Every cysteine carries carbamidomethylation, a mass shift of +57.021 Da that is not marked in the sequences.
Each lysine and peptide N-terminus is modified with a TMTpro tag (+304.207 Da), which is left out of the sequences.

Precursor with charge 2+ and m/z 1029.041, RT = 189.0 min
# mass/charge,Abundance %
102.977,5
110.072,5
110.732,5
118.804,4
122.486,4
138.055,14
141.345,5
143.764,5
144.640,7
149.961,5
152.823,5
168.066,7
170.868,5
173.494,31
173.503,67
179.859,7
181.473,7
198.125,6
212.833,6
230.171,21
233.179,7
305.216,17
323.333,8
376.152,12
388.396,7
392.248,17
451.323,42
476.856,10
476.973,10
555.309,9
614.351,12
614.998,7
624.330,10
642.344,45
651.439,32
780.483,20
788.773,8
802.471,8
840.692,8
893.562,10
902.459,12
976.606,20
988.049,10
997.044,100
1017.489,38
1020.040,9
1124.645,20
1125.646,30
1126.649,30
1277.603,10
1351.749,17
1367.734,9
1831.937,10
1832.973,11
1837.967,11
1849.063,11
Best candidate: SYSPYDM(ox)LESIK (0.99)
Modified residues: oxidation on M7; Chemical formula: C80[13C]14H147N15[15N]4O29S; Theoretical neutral mass: 2056.0684 Da; Matched intensity: 50%; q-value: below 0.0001; Taxon: Mus musculus
What each peak is:
305.216 → whole tag
376.152 → internal PYD
392.248 → b1
451.323 → y1
555.309 → b2
614.351 → a3
624.330 → b3-H2O
642.344 → b3
651.439 → y3
780.483 → y4
893.562 → y5
902.459 → b5
976.606 → y6-CH4SO
997.044 → precursor-CH4SO 2+
1017.489 → b6
1020.040 → precursor-H2O 2+
1277.603 → b8
1351.749 → y9-CH4SO

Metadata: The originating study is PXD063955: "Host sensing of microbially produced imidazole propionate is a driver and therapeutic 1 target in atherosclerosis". Taxon: Mus musculus. The proteins underwent trypsin digestion. Fragmentation was carried out by HCD, with Orbitrap Fusion as the instrument.